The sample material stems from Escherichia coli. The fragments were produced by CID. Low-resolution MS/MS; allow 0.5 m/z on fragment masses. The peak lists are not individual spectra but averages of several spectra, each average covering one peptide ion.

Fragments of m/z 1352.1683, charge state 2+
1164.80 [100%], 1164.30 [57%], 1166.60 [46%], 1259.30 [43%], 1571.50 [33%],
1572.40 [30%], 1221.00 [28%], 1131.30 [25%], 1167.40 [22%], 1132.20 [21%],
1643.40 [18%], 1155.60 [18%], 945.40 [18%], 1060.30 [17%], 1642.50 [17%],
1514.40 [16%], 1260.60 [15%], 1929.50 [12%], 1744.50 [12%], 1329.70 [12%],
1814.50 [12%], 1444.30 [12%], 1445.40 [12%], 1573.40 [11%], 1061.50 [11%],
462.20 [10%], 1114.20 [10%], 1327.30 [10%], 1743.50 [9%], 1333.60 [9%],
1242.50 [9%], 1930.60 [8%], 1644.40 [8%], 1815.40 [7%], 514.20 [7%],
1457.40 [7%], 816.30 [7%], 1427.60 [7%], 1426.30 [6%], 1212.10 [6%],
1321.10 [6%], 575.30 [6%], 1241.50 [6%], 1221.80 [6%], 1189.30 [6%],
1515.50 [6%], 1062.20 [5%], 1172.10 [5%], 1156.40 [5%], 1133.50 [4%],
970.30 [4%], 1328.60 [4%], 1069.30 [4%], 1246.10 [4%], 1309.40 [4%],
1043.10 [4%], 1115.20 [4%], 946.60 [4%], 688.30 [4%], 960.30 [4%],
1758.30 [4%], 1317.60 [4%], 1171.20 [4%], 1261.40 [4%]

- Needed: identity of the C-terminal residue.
  It is arginine (R).

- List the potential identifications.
  DFLPGMLDATAGGVVQADEQLLESAR 99%

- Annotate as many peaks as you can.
  462.20 [y4], 688.30 [y6], 816.30 [y7], 945.40 [y8], 1060.30 [y9], 1131.30 [y10], 1259.30 [y11], 1457.40 [y13], 1514.40 [y14], 1571.50 [y15], 1642.50 [y16], 1743.50 [y17], 1814.50 [y18], 1929.50 [y19], 1164.80 [y23(2+)], 1221.00 [y24(2+)], 960.30 [b9], 1189.30 [b12], 1246.10 [b13], 1444.30 [b15], 1171.20 [b12-H2O], 1327.30 [b14-H2O], 1426.30 [b15-H2O], 1114.20 [b11-H2O or y10-NH3], 946.60 [y8 iso1], 1061.50 [y9 iso1], 1445.40 [b15 iso1], 1515.50 [y14 iso1], 1815.40 [y18 iso1], 1930.60 [y19 iso1]

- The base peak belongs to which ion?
  The identity of the m/z 1164.80 peak is y23(2+): the last 23 residues (PGMLDATAGGVVQADEQLLESAR), charge 2+.